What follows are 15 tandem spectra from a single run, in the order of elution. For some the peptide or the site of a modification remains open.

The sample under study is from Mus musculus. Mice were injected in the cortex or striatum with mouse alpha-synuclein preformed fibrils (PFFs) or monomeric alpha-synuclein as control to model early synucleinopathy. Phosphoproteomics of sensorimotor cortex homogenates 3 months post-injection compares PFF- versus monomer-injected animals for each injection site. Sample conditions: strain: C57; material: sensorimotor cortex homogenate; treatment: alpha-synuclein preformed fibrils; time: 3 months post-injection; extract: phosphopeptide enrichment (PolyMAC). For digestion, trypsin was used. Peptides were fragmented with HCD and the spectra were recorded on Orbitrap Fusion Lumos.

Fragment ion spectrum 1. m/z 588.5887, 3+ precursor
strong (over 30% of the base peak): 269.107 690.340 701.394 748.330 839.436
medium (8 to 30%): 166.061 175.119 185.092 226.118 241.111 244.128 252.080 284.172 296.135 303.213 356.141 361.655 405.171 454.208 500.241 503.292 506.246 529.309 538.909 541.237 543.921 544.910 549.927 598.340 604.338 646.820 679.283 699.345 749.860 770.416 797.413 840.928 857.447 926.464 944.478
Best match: MHSATGHSSS[Phospho]PTGSLAR (90%); MHSATGHSS[Phospho]SPTGSLAR (10%)
Elemental formula: C67H111N24O28PS
Share of listed intensity explained: 51%
From protein: NHS like 2 (Nhsl2, A0A0G2JFH6)
Protein positions: 19-35
Measured neutral mass: 1762.744 Da
Ion assignments, assuming the first: [(175.119, "y1"), (503.292, "y5"), (604.338, "y6"), (701.394, "y7"), (748.330, "y15^2"), (544.910, "y16^3"), (269.107, "b2"), (356.141, "b3"), (361.655, "b7^2"), (405.171, "b8^2"), (770.416, "y8-98"), (857.447, "y9-98"), (944.478, "y10-98"), (699.345, "y15-98^2"), (241.111, "a2"), (296.135, "int HSA")]

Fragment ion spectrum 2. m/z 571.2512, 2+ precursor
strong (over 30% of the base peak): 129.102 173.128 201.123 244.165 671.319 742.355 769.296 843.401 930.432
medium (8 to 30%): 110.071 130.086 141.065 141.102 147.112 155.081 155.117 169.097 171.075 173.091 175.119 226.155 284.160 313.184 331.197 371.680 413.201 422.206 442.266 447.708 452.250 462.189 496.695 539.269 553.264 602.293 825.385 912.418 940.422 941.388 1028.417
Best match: LSTAS[Phospho]C[Carbamidomethyl]PTPK (98%)
Elemental formula: C44H77N12O19PS
Share of listed intensity explained: 74%
From protein: Gephyrin (Gphn, Q8BUV3)
Protein positions: 279-288
Measured neutral mass: 1140.488 Da
Ion assignments: [(147.112, "y1"), (244.165, "y2"), (442.266, "y4"), (602.293, "y5"), (769.296, "y6"), (941.388, "y8"), (1028.417, "y9"), (201.123, "b2"), (129.102, "y1-18"), (130.086, "y1-17"), (226.155, "y2-18"), (671.319, "y6-98"), (742.355, "y7-98"), (371.680, "y7-98^2"), (843.401, "y8-98"), (422.206, "y8-98^2"), (462.189, "y8-18^2"), (930.432, "y9-98"), (284.160, "b3-18"), (173.128, "a2"), (155.081, "int TA-18"), (173.091, "int TA")]

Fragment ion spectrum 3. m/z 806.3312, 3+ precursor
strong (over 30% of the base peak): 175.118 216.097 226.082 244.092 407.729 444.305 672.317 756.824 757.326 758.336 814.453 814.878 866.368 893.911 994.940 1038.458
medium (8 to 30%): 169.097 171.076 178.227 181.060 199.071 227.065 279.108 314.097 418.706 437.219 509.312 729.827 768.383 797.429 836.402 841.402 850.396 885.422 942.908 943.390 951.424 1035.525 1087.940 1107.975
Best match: NESSDSALGDS[Phospho]ESEDTGPDIRR (55%); NESSDSALGDSES[Phospho]EDTGPDIRR (45%)
From protein: Folliculin-interacting protein 1 (Fnip1, Q68FD7)
Protein positions: 935-956
Measured neutral mass: 2415.972 Da
Ion assignments, assuming the first: [(175.118, "y1"), (444.305, "y3"), (814.453, "y7"), (407.729, "y7^2"), (942.908, "y17^2"), (244.092, "b2"), (797.429, "y7-17"), (672.317, "y12-98^2"), (729.827, "y13-98^2"), (758.336, "y14-98^2"), (814.878, "y15-98^2"), (850.396, "y16-98^2"), (893.911, "y17-98^2"), (951.424, "y18-98^2"), (994.940, "y19-98^2"), (1038.458, "y20-98^2"), (226.082, "b2-18"), (227.065, "b2-17"), (314.097, "b3-17"), (216.097, "a2")]

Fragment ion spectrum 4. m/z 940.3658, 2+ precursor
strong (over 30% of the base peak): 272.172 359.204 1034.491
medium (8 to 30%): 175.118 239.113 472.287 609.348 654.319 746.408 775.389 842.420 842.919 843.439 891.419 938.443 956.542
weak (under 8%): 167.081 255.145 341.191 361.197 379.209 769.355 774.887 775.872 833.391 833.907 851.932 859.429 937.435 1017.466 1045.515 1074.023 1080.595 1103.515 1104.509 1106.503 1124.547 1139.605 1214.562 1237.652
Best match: QGS[Phospho]PTQS[Phospho]PPADTSFGSR (75%); QGSPT[Phospho]QS[Phospho]PPADTSFGSR (15%)
From protein: Regulating synaptic membrane exocytosis protein 1 (Rims1, Q99NE5)
Protein positions: 1021-1037
Measured neutral mass: 1878.717 Da
Ion assignments, assuming the first: [(175.118, "y1"), (654.319, "y6"), (937.435, "y9"), (1034.491, "y10"), (1017.466, "y10-17"), (1103.515, "y11-98"), (1104.509, "y11-98 iso1")]

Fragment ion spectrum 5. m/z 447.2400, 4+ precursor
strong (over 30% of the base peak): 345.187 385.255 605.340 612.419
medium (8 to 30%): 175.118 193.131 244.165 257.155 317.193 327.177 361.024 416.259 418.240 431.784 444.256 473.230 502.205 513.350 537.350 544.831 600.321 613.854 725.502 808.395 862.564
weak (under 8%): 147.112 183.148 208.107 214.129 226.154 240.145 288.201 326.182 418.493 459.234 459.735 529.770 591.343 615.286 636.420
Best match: RTSVSS[Phospho]PEHLVKPLR (85%); RTSVS[Phospho]SPEHLVKPLR (10%)
Elemental formula: C74H129N24O25P
Share of listed intensity explained: 59%
From protein: DENN domain containing 1A (Dennd1a, A2ALU3)
Protein positions: 81-95
Measured neutral mass: 1784.931 Da
Ion assignments, assuming the first: [(175.118, "y1"), (288.201, "y2"), (385.255, "y3"), (193.131, "y3^2"), (513.350, "y4"), (612.419, "y5"), (725.502, "y6"), (862.564, "y7"), (431.784, "y7^2"), (544.831, "y9^2"), (345.187, "b3"), (444.256, "b4"), (240.145, "b2-18"), (327.177, "b3-18"), (317.193, "a3"), (416.259, "a4"), (226.154, "int KP")]

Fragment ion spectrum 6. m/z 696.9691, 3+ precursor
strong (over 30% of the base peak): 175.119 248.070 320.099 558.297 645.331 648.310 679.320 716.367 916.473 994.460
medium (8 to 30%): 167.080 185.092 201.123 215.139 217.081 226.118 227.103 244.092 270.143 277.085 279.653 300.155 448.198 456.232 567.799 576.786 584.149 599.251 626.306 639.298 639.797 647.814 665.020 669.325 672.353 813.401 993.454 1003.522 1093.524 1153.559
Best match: SC[Carbamidomethyl]SIDTS[Phospho]PGTSSLASPASQR (60%); SC[Carbamidomethyl]S[Phospho]IDTSPGTSSLASPASQR (15%); SC[Carbamidomethyl]SIDT[Phospho]SPGTSSLASPASQR (10%)
From protein: LIM domain kinase 1 (Limk1, P53668)
Protein positions: 296-315
Measured neutral mass: 2087.885 Da
Ion assignments, assuming the first: [(175.119, "y1"), (558.297, "y5"), (279.653, "y5^2"), (645.331, "y6"), (716.367, "y7"), (1003.522, "y10"), (248.070, "b2")]

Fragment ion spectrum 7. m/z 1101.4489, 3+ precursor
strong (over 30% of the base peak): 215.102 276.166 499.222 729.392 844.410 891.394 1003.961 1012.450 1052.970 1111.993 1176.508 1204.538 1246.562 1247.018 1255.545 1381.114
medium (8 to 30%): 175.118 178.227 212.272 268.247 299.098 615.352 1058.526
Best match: VDNSS[Phospho]LTGES[Phospho]EPQTRSPDC[Carbamidomethyl]THDNPLETR (25%); VDNS[Phospho]SLTGES[Phospho]EPQTRSPDC[Carbamidomethyl]THDNPLETR (25%); VDNSS[Phospho]LTGESEPQTRS[Phospho]PDC[Carbamidomethyl]THDNPLETR (10%); VDNS[Phospho]SLTGESEPQTRS[Phospho]PDC[Carbamidomethyl]THDNPLETR (10%)
Measured neutral mass: 3301.325 Da
Ion assignments, assuming the first: [(175.118, "y1"), (276.166, "y2"), (615.352, "y5"), (729.392, "y6"), (844.410, "y7"), (1012.450, "y17^2"), (215.102, "b2"), (891.394, "y15-17^2"), (1003.961, "y17-17^2"), (1204.538, "y21-98^2")]

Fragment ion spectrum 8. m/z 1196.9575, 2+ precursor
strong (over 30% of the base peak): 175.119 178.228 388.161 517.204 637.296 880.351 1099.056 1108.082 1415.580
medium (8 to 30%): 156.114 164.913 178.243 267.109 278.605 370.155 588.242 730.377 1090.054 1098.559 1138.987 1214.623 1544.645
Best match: SYHEAYEPDYGGGYS[Phospho]PSYDR (90%)
Elemental formula: C103H134N25O40P
Share of listed intensity explained: 52%
From protein: Tight junction protein 2 (Tjp2, Q9Z0U1)
Protein positions: 225-244
Measured neutral mass: 2391.900 Da
Ion assignments: [(175.119, "y1"), (637.296, "y5"), (388.161, "b3"), (517.204, "b4"), (588.242, "b5"), (880.351, "b7"), (1415.580, "y13-98"), (1544.645, "y14-98"), (370.155, "b3-18"), (267.109, "int HE")]

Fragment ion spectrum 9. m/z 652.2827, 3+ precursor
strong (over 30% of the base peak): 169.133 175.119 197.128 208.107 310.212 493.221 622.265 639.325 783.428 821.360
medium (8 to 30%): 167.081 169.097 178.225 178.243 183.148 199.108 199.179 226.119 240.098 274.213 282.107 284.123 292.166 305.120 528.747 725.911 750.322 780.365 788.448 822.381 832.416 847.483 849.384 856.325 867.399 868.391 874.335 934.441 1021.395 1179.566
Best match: KTS[Phospho]DFNTFLAQEGC[Carbamidomethyl]TR (45%); KT[Phospho]SDFNTFLAQEGC[Carbamidomethyl]TR (40%)
From protein: Cysteine and histidine-rich domain-containing protein 1 (Chordc1, Q9D1P4)
Protein positions: 198-213
Measured neutral mass: 1953.826 Da
Ion assignments, assuming the first: [(175.119, "y1"), (493.221, "y4"), (622.265, "y5"), (750.322, "y6"), (821.360, "y7"), (934.441, "y8"), (874.335, "b7"), (1021.395, "b8"), (856.325, "b7-18")]

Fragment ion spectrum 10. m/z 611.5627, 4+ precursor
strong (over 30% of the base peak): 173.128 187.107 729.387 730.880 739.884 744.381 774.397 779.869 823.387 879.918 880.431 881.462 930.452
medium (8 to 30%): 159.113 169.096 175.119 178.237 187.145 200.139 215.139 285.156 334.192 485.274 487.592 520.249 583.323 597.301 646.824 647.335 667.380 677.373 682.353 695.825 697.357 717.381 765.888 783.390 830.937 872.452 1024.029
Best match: VSIGNITLSPAVSRHS[Phospho]PVQMNR (85%); VSIGNITLSPAVS[Phospho]RHSPVQMNR (15%)
Elemental formula: C100H172N33O34PS
Share of listed intensity explained: 64%
From protein: F-BAR domain only protein 2 (Fcho2, Q3UQN2)
Protein positions: 379-400
Measured neutral mass: 2442.222 Da
Ion assignments, assuming the first: [(175.119, "y1"), (647.335, "y5"), (744.381, "y6"), (695.825, "y11^2"), (779.869, "y13^2"), (520.249, "y13^3"), (823.387, "y14^2"), (930.452, "y16^2"), (187.107, "b2"), (597.301, "y10-98^2"), (682.353, "y12-98^2"), (730.880, "y13-98^2"), (774.397, "y14-98^2"), (830.937, "y15-98^2"), (881.462, "y16-98^2"), (169.096, "b2-18"), (667.380, "b7-18"), (159.113, "a2"), (187.145, "int IT-28"), (215.139, "int IT"), (285.156, "int IGN")]

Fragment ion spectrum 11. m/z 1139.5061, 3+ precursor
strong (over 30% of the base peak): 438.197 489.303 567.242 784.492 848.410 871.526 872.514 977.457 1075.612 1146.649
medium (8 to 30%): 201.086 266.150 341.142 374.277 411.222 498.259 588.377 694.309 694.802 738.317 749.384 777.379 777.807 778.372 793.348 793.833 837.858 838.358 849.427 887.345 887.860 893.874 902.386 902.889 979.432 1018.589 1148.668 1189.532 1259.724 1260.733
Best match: SAPPAGDEPLAETES[Phospho]ES[Phospho]EAELAGFSPVVDVKK (60%); SAPPAGDEPLAET[Phospho]ESES[Phospho]EAELAGFSPVVDVKK (10%); SAPPAGDEPLAET[Phospho]ES[Phospho]ESEAELAGFSPVVDVKK (5%); S[Phospho]APPAGDEPLAETESES[Phospho]EAELAGFSPVVDVKK (5%)
Measured neutral mass: 3415.496 Da
Ion assignments, assuming the first: [(374.277, "y3"), (489.303, "y4"), (588.377, "y5"), (784.492, "y7"), (871.526, "y8"), (1018.589, "y9"), (1075.612, "y10"), (1146.649, "y11"), (1259.724, "y12"), (977.457, "y18-98^2"), (266.150, "int APP"), (411.222, "int EPLA"), (438.197, "int PPAGD"), (567.242, "int PPAGDE"), (1260.733, "y12 iso1")]

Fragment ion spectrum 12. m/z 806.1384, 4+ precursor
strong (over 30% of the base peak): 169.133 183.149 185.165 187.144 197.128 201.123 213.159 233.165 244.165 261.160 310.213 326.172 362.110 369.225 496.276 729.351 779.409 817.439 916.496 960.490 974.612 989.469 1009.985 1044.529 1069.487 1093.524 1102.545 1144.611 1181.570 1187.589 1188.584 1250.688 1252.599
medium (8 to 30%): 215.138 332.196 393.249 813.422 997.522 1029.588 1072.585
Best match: ADLPVITIDPAS[Phospho]PQS[Phospho]PESVDLVNEELKGK (75%); ADLPVITIDPAS[Phospho]PQSPES[Phospho]VDLVNEELKGK (10%)
From protein: Sodium/hydrogen exchanger 1 (Slc9a1, Q61165)
Protein positions: 716-744
Measured neutral mass: 3220.524 Da
Ion assignments, assuming the first: [(817.439, "y7"), (916.496, "y8"), (1029.588, "y9"), (1144.611, "y10"), (496.276, "b5"), (813.422, "y15-98^2"), (1093.524, "y20-98^2")]

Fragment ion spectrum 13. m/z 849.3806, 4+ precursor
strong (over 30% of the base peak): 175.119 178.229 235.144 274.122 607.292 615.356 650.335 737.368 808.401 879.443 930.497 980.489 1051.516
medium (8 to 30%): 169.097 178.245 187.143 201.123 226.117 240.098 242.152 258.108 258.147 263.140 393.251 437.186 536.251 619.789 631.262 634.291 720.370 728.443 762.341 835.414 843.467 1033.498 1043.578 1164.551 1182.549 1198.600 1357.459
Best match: TSSGSDTDIY[Phospho]SFHSATEQEDLLSDIQQAIR (10%); TSSGSDTDIYS[Phospho]FHSATEQEDLLSDIQQAIR (10%); TS[Phospho]SGSDTDIYSFHSATEQEDLLSDIQQAIR (10%); TSSGSDTDIYSFHS[Phospho]ATEQEDLLSDIQQAIR (5%)
Measured neutral mass: 3393.493 Da
Ion assignments, assuming the first: [(175.119, "y1"), (615.356, "y5"), (728.443, "y6"), (843.467, "y7"), (930.497, "y8"), (1043.578, "y9"), (258.108, "b3-18")]

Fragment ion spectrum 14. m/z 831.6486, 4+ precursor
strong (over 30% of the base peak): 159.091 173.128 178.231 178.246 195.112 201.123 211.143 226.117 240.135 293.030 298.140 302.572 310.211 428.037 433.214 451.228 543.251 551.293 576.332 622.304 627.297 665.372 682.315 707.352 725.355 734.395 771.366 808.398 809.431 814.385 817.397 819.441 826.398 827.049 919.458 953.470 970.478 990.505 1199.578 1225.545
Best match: HLSNVSSTGS[Phospho]IDMVDSPQLATLADEVSASLAK (30%); HLSNVSSTGSIDMVDS[Phospho]PQLATLADEVSASLAK (20%)
Measured neutral mass: 3322.565 Da
Ion assignments, assuming the first: [(576.332, "y6"), (919.458, "y9"), (990.505, "y10"), (551.293, "b5"), (725.355, "b7"), (826.398, "b8"), (201.123, "y2-17"), (451.228, "y9-18^2"), (707.352, "b7-18"), (808.398, "b8-18"), (433.214, "b9-18^2")]

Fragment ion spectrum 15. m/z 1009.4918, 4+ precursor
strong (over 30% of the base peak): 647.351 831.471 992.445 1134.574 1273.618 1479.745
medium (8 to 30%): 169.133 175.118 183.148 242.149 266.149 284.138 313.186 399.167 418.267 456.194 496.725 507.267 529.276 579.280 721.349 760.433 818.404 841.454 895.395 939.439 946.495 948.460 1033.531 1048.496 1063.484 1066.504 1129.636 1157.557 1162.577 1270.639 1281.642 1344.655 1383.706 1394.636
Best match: LQAPS[Phospho]PPPAPVGSDPWGGPVLGPWDPTFTSDALPFLDR (85%)
Elemental formula: C185H269N44O56P
Share of listed intensity explained: 42%
From protein: Zinc finger RNA binding protein 2 (Zfr2, E9Q5M4)
Protein positions: 154-191
Measured neutral mass: 4033.938 Da
Ion assignments: [(175.118, "y1"), (647.351, "y5"), (760.433, "y6"), (831.471, "y7"), (946.495, "y8"), (1033.531, "y9"), (1134.574, "y10"), (1281.642, "y11"), (1479.745, "y13"), (242.149, "b2"), (313.186, "b3"), (939.439, "b9"), (1394.636, "b14"), (841.454, "b9-98"), (266.149, "int PPA"), (399.167, "int DPW")]